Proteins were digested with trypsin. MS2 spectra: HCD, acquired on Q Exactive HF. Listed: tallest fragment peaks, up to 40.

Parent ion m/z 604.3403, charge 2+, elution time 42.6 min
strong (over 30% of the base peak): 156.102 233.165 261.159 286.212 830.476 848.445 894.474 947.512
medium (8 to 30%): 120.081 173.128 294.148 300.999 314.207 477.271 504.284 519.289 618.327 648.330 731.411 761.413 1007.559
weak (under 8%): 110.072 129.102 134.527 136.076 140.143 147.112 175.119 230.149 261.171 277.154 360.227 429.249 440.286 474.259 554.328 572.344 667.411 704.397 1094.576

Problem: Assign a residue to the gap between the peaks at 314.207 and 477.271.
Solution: The observed gap, 163.064, agrees with the residue mass of tyrosine (Y), 163.063.

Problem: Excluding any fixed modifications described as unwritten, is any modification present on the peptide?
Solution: Yes. The peptide carries the following: lactylation on K1 and oxidation on M8.

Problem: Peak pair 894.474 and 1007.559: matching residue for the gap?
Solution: The gap comes to 113.085. The residue that fits is leucine or isoleucine (L/I), residue mass 113.084.

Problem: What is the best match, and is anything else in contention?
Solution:
1. K[+72.0211]IYLNPIM[+15.9949]K	very likely, 90%

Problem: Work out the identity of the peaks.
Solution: 129.102 y1-H2O | 136.076 imm Y | 147.112 y1 | 173.128 a1 | 230.149 y2-CH4SO | 286.212 a2 | 294.148 y2 | 314.207 b2 | 440.286 y4-CH4SO | 477.271 b3 | 504.284 y4 | 554.328 y5-CH4SO | 572.344 b4-H2O | 618.327 y5 | 667.411 y6-CH4SO | 704.397 b5 | 731.411 y6 | 830.476 y7-CH4SO | 894.474 y7 | 1007.559 y8